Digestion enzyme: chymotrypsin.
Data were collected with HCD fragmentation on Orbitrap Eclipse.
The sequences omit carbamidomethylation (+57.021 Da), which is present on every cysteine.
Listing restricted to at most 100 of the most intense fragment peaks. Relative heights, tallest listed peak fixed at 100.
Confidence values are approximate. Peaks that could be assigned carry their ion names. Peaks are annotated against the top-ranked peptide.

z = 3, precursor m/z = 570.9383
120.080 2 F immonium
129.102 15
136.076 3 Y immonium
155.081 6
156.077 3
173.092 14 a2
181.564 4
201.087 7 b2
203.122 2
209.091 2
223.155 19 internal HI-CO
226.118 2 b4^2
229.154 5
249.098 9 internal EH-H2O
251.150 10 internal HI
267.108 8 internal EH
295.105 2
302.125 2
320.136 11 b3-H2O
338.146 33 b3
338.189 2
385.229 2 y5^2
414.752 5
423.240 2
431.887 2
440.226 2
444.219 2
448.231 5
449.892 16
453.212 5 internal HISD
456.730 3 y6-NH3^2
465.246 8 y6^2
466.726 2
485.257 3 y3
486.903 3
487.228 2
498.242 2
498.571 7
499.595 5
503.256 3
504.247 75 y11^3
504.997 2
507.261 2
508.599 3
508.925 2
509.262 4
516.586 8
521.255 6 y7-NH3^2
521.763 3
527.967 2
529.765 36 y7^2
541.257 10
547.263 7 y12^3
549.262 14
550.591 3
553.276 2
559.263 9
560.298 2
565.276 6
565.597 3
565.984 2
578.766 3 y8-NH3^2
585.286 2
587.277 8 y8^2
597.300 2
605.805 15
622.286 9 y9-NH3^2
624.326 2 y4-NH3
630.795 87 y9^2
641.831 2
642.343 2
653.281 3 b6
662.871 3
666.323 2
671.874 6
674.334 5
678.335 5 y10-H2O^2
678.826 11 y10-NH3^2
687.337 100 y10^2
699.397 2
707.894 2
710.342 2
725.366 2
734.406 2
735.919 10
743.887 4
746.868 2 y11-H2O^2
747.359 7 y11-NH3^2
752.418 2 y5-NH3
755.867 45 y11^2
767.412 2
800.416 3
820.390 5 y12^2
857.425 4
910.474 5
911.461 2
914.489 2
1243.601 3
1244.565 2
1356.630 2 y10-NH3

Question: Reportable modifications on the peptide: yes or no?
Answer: No, none to report.

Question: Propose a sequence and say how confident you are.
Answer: AEHISDECKRRFY
Conf.: confident